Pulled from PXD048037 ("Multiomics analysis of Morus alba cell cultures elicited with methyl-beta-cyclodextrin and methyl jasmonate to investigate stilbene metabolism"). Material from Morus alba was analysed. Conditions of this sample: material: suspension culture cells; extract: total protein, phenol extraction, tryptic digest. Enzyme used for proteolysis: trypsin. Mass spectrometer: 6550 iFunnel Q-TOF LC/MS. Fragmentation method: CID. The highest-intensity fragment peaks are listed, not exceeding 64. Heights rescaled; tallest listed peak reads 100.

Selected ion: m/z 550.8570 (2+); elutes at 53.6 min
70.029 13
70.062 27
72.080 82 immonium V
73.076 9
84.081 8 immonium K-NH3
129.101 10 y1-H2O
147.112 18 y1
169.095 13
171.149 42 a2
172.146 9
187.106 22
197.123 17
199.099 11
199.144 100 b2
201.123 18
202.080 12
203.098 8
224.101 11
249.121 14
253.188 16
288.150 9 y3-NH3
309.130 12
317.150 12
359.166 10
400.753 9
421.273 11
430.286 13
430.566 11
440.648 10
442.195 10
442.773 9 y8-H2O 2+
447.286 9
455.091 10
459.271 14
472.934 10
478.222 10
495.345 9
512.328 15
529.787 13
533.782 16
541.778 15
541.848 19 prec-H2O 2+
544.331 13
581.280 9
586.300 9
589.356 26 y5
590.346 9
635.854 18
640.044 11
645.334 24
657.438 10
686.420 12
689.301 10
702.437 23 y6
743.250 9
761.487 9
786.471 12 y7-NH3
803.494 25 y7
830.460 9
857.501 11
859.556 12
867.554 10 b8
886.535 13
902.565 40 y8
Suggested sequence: VVVTLIK(+43.01)ASK (fairly high)
Mods: carbamylation on K7 | Monoisotopic mass: 1099.6965 Da | Error: +2.7 ppm | Explained intensity: 42% | Bonds covered: 6 of 9 | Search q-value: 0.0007 | Source protein: Calcyclin-binding protein (L484_021659, W9S6M3) | Residues: 142-151 | Neutral mass: 1099.699 Da